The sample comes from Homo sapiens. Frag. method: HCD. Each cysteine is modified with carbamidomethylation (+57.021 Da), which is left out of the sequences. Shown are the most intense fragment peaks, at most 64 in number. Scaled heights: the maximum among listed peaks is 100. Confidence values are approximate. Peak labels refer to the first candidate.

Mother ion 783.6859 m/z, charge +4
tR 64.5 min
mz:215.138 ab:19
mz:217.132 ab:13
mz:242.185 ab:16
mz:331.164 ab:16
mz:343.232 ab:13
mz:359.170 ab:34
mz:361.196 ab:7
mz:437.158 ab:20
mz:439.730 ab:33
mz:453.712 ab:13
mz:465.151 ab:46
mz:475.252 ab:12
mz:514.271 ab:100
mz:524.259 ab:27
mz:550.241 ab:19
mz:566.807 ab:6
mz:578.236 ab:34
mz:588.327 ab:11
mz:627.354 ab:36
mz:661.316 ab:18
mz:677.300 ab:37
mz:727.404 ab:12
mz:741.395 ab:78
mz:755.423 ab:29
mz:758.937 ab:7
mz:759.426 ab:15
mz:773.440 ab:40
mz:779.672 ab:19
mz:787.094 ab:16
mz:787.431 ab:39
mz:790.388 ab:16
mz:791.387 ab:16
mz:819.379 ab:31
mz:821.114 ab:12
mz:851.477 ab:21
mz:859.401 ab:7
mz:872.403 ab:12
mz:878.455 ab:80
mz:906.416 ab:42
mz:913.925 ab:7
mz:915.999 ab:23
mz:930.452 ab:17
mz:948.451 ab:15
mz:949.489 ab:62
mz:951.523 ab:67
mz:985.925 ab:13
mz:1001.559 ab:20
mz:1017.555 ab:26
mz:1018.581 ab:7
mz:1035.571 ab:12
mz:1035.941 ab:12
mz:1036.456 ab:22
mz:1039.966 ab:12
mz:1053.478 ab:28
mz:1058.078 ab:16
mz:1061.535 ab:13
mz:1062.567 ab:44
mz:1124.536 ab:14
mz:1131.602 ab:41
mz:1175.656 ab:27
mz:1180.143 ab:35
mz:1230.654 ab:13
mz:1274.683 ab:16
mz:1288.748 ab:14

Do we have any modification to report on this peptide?
No modification to report.

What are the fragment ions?
215.138 = int(LT), 242.185 = b2, 343.232 = b3, 359.170 = int(PFN), 439.730 = y7++, 475.252 = y8++, 514.271 = y4, 588.327 = y10++, 627.354 = y5, 741.395 = y6, 755.423 = b7-H2O, 758.937 = y13++, 773.440 = b7, 787.094 = y21+++, 787.431 = y21+++ 13C, 851.477 = y15++, 878.455 = y7, 915.999 = y16++, 949.489 = y8, 951.523 = y17++, 1017.555 = b9, 1035.571 = b19++, 1058.078 = y19++, 1062.567 = y9, 1131.602 = b10, 1175.656 = y10, 1180.143 = y21++, 1230.654 = b11, 1288.748 = y11

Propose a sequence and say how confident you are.
KLTIESTPFNVAEGKEVLLLAHNLPQNR
Probability correct: 99%